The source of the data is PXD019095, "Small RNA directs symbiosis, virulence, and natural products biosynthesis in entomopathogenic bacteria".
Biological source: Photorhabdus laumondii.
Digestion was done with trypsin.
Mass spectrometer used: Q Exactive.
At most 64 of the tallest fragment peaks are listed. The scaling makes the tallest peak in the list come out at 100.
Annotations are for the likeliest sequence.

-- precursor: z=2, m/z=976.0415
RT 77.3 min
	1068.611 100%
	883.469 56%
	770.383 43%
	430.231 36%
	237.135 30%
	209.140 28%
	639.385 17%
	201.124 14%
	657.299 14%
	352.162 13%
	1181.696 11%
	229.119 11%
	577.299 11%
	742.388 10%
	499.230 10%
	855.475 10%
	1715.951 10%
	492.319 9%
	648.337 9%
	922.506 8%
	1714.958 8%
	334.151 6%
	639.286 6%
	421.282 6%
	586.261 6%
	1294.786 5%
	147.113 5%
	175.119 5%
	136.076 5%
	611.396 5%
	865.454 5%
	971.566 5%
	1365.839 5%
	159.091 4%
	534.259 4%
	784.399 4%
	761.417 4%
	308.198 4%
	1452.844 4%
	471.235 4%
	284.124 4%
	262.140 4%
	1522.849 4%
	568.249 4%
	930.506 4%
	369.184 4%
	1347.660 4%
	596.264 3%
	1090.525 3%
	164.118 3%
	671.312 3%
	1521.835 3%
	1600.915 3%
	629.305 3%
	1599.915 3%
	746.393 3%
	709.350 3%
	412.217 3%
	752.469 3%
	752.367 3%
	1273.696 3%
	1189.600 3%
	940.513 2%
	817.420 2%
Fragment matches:
- 147.113: y1
- 262.140: y2
- 430.231: y4
- 577.299: y5
- 648.337: y6
- 761.417: y7
- 971.566: y9
- 1068.611: y10
- 1181.696: y11
- 1294.786: y12
- 1452.844: y14
- 1599.915: y15
- 1714.958: y16
- 237.135: b2
- 352.162: b3
- 499.230: b4
- 586.261: b5
- 657.299: b6
- 770.383: b7
- 883.469: b8
- 1521.835: b14
- 412.217: y4-H2O
- 639.385: y12-NH3^2
- 334.151: b3-H2O
- 568.249: b5-H2O
- 639.286: b6-H2O
- 752.367: b7-H2O
- 865.454: b8-H2O
- 209.140: a2
- 471.235: a4
- 629.305: a6
- 742.388: a7
- 855.475: a8
- 284.124: int PAD
- 308.198: int IPP
- 421.282: int LIPP
- 492.319: int PPLLA
- 1522.849: b14 isotope
- 1600.915: y15 isotope
- 1715.951: y16 isotope
Candidate peptides:
- HVDFSALIPPLLAFPADK [0.99]
Modified residues: none; Elemental formula: C94H143N21O24; Calculated monoisotopic mass: 1950.0615 Da; Mass error: +3.6 ppm; Intensity explained: 83%; Bonds covered: 14 of 17; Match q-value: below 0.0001; Protein: Uncharacterized protein (GPY51_18350, A0A6L9JN01); Residues: 14-31; Neutral mass: 1950.068 Da; Order not fixed by the main ion series: H1-V2, P10-L11, P15-A16